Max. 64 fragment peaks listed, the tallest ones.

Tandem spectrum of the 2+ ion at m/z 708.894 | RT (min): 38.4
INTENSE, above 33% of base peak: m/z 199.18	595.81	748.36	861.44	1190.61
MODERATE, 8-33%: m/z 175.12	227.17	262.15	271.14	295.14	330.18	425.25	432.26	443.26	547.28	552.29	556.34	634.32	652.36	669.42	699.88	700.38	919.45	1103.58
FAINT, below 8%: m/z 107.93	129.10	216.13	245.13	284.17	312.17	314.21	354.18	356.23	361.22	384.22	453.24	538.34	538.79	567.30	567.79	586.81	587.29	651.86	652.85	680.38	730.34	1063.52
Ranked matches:
* LLSK[GG]LNSDAVSR	very strong
Modified residues: a diglycine remnant of ubiquitin on K4 | Theoretical neutral mass: 1415.7732 Da | Explained intensity: 85% | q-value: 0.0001 | Species: Mus musculus | Neutral mass: 1415.773 Da
Peaks accounted for:
175.12  y1
199.18  a2
227.17  b2
245.13  y2-NH3
262.15  y2
312.17  SK[GG]-H2O internal
314.21  b3
330.18  SK[GG] internal
356.23  K[GG]L internal
361.22  y3
425.25  LSK[GG]-H2O internal
432.26  y4
443.26  LSK[GG] internal
538.34  b4-H2O
547.28  y5
552.29  y9 2+
556.34  b4
586.81  y10-H2O 2+
587.29  y10-NH3 2+
595.81  y10 2+
634.32  y6
669.42  b5
699.88  prec-H2O 2+
700.38  prec-NH3 2+
748.36  y7
861.44  y8
1103.58  y9
1190.61  y10

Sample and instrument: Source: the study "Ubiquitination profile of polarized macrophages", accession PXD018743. Sample from Mus musculus. Recorded for this sample: material: macrophages; treatment: interleukin-4; extract: K-ε-GG ubiquitin remnant peptide enrichment. For digestion, trypsin was used. Fragmentation: HCD; instrument: Q Exactive.